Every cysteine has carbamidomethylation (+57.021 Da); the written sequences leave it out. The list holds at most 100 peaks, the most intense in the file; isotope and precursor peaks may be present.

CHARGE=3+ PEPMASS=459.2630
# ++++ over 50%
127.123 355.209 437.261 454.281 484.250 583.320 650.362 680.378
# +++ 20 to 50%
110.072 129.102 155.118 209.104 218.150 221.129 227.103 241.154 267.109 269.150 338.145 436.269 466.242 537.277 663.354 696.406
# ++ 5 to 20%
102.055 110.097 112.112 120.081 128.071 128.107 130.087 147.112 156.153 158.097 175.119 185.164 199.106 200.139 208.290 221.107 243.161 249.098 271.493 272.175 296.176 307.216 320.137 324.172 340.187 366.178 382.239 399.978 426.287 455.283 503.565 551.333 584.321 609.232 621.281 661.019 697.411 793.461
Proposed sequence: [Delta:H(2)C(2)]-KWLPELVEHAK
Certainty: 85%
Lower-ranked matches: something else (confidence 15%)
Modified residues: an acetaldehyde adduct on the N-terminus
Calculated mass: 1374.7660 Da
Error: +0.9 ppm
Explained intensity: 69%
Backbone bonds with an ion: 9 of 10
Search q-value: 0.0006
Taxon: Homo sapiens
Order not fixed by the main ion series: W2-L3
Labelled peaks: 454.281 [b3]; 583.320 [y5]; 355.209 [y3]; 484.250 [y4]; 127.123 [a1]; 680.378 [b5]; 110.072 [H immonium]; 209.104 [int(HA)]; 696.406 [y6]; 129.102 [y1-H2O]; 466.242 [y4-H2O]; 218.150 [y2]; 436.269 [b3-H2O]; 267.109 [int(EH)]; 155.118 [b1]; 227.103 [int(PE)]; 338.145 [int(EHA)]; 663.354 [b5-NH3]; 366.178 [int(VEH)]; 249.098 [int(EH-H2O)]; 324.172 [b2-NH3]; 102.055 [E immonium]; 455.283 [b3 M+1]; 199.106 [int(PE-CO)]; 584.321 [y5 M+1]; 340.187 [int(LPE)]; 697.411 [y6 M+1]; 793.461 [b6]; 320.137 [int(EHA-H2O)]; 147.112 [y1]; 200.139 [y2-H2O]; 426.287 [a3]; 551.333 [b4]; 130.087 [y1-NH3]

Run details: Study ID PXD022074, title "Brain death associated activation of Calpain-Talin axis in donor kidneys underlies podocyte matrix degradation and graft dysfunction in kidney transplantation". Sample: Homo sapiens. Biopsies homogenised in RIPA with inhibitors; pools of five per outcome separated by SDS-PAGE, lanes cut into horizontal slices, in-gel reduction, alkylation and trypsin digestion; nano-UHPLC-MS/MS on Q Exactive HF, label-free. Experimental condition: run type: fraction series; material: kidney cortex biopsy, pooled; fraction: gel slice 13. Enzyme used for proteolysis: trypsin. Spectra were acquired on Q Exactive HF.